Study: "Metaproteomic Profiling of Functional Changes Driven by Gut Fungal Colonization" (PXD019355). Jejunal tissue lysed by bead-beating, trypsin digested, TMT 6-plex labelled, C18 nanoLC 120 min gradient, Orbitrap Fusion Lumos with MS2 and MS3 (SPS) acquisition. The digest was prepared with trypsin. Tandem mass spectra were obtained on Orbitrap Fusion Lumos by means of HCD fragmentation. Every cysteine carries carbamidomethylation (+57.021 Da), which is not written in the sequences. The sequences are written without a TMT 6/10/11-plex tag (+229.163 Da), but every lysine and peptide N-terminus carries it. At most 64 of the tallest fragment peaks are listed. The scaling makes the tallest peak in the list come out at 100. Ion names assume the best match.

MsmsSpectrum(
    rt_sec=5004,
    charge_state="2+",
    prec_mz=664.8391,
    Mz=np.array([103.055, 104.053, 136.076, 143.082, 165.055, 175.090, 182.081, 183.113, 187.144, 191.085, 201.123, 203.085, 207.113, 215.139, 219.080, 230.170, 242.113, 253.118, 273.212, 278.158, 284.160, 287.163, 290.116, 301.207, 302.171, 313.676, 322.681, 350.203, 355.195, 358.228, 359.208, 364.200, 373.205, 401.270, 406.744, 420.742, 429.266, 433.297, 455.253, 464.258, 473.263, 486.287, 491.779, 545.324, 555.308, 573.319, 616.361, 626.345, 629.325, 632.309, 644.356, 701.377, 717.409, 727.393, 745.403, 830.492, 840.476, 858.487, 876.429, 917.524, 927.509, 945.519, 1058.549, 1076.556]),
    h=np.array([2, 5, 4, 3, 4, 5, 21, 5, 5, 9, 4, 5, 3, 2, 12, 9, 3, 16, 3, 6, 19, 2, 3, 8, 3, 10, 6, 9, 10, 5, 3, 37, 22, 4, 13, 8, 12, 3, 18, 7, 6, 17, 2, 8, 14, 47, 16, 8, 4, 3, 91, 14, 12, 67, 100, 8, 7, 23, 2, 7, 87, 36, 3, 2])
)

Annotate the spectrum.
y1 +Y = 182.08 | y2 +A = 253.12 | b1 +A = 301.21 | b2 +G = 358.23 | b3 +A = 429.27 | b4 +G = 486.29 | b5 +S = 573.32 | b6 +A = 644.36 | b7 +T = 745.40 | b8 +L = 858.49 | b9 +S = 945.52 | b10 +M = 1076.56 | b5-H2O = 555.31 | b6-H2O = 626.35 | b7-H2O = 727.39 | b8-H2O = 840.48 | b9-H2O = 927.51 | b10-H2O = 1058.55 | a1 = 273.21 | a3 = 401.27 | a5 = 545.32 | a6 = 616.36 | a7 = 717.41 | a8 = 830.49 | a9 = 917.52 | internal MA-CO = 175.09 | internal LS-H2O = 183.11 | internal TL-CO = 187.14 | internal SM-CO = 191.09 | internal LS = 201.12 | internal MA = 203.09 | internal TL = 215.14 | internal SM = 219.08 | internal TLS-H2O = 284.16 | internal SMA = 290.12 | internal TLS = 302.17 | internal SATL = 373.21 | immonium M = 104.05 | immonium Y = 136.08 | intact tag = 230.17

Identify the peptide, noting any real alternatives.
AGAGSATLSMAY
Confidence: 99%

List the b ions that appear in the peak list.
b1, b2, b3, b4, b5, b6, b7, b8, b9 and b10.